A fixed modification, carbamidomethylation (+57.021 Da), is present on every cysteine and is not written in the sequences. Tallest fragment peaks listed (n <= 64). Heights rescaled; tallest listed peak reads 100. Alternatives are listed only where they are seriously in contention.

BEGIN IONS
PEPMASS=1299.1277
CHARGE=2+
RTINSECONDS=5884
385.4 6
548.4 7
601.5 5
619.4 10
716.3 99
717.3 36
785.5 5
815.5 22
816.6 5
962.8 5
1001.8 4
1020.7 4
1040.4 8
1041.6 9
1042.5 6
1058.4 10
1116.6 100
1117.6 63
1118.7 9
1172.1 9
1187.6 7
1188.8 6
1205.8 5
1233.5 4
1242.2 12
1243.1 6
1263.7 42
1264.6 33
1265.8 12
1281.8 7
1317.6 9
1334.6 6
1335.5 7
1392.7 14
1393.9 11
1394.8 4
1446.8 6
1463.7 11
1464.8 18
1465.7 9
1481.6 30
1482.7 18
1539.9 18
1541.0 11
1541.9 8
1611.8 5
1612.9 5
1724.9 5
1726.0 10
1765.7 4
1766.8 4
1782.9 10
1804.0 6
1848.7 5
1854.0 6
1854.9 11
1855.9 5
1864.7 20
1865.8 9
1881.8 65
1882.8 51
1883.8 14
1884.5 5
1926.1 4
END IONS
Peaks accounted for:
548.4: y4
619.4: y5 +A
716.3: y6 +P
815.5: y7 +V
1116.6: y10 +PGF
1263.7: y11 +F
1392.7: y12 +E
1539.9: y13 +F
1724.9: y15 +NA
1854.0: y16 +E
1058.4: b11
1334.6: b13 +FE
1481.6: b14 +F
1782.9: b17 +PGF
1881.8: b18 +V
1040.4: b11-H2O
1187.6: b12-H2O
1317.6: b13-NH3
1463.7: b14-H2O
1765.7: b17-NH3
717.3: y6 13C
816.6: y7 13C
1117.6: y10 13C
1264.6: y11 13C
1393.9: y12 13C
1482.7: b14 13C
1541.0: y13 13C
1766.8: b17-NH3 13C
1882.8: b18 13C
Candidate: GQAELGGMENAFEFPGFVPAYIRP
Probability: 0.99
Alternative assignments: none in contention
Molecular formula: C120H173N29O34S | Protein: Urocanate hydratase (hutU, Q1D4A7) | Protein positions: 323-346 | Neutral mass: 2596.241 Da | Specificity: one end was not made by the enzyme | Order not shown by the fragments: G1-M8, N10-A11, P15-F17, Y21-P24

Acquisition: Species of origin: Myxococcus xanthus DK 1622. Proteomics of Myxococcus xanthus colony boundaries formed between wild-type DK1622 and the incompatible immunity mutant ΔMXAN_0049 on agar plates. Cells from the boundary zone are compared with cells from non-boundary interaction zones (DK1622 against DK1622 and ΔMXAN_0049 against ΔMXAN_0049), with three biological replicates each. Conditions of this sample: strain: DK1622; material: colony cells from interaction zone; medium: CTT agar (1.5%); pairing: wild type with wild type (non-boundary); genotype: wild type. Protease used: trypsin. Fragmentation was carried out by CID, with LTQ Orbitrap Velos as the instrument. Fragments were measured at unit resolution, so match them within 0.5 m/z.